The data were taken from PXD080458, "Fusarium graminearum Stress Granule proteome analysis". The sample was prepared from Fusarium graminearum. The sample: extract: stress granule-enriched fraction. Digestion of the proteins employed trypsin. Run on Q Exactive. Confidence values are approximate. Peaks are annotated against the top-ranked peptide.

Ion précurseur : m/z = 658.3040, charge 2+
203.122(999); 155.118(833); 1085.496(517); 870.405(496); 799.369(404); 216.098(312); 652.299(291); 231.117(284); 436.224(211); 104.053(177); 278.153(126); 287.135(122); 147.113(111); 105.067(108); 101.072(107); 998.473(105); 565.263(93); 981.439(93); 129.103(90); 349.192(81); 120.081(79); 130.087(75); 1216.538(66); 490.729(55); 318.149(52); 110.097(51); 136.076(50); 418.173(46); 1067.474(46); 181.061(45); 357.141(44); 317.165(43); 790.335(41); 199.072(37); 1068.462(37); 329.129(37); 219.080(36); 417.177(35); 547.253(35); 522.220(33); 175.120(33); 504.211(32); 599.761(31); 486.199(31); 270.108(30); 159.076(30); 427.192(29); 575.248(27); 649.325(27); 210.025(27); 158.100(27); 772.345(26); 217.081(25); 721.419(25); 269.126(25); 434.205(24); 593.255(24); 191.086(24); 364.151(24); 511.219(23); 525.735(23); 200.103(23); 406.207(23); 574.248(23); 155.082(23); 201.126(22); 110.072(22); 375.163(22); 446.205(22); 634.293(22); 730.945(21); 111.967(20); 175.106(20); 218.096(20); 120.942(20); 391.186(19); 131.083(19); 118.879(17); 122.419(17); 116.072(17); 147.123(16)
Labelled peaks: 147.113 = y1 | 278.153 = y2 | 349.192 = y3 | 436.224 = y4 | 565.263 = y5 | 652.299 = y6 | 799.369 = y7 | 870.405 = y8 | 998.473 = y9 | 1085.496 = y10 | 1216.538 = y11 | 231.117 = b2 | 318.149 = b3 | 446.205 = b4 | 129.103 = y1-H2O | 130.087 = y1-NH3 | 547.253 = y5-H2O | 634.293 = y6-H2O | 391.186 = y7-H2O 2+ | 427.192 = y8-NH3 2+ | 981.439 = y9-NH3 | 490.729 = y9-H2O 2+ | 1068.462 = y10-NH3 | 599.761 = y11-H2O 2+ | 203.122 = a2 | 131.083 = internal SA-CO | 159.076 = internal SA | 191.086 = internal MS-CO | 199.072 = internal SE-H2O | 200.103 = internal QA | 216.098 = internal SQ | 217.081 = internal SE | 219.080 = internal MS | 269.126 = internal SQA-H2O | 287.135 = internal SQA | 364.151 = internal FSE | 418.173 = internal MSQA | 434.205 = internal SQAF | 101.072 = Imm-Q | 104.053 = Imm-M | 120.081 = Imm-F
Candidates, best first:
1. VMSQAFSESAMK [near certain]
Modifications: none
Chemical formula: C55H90N14O19S2
Calculated mass: 1314.5948 Da
Mass error: -1.0 ppm
Matched intensity: 73%
Backbone bonds with an ion: 11 of 11
Source protein: C3H1-type domain-containing protein (FUG_LOCUS356030, A0A4E9E040)
Position in protein: 132-143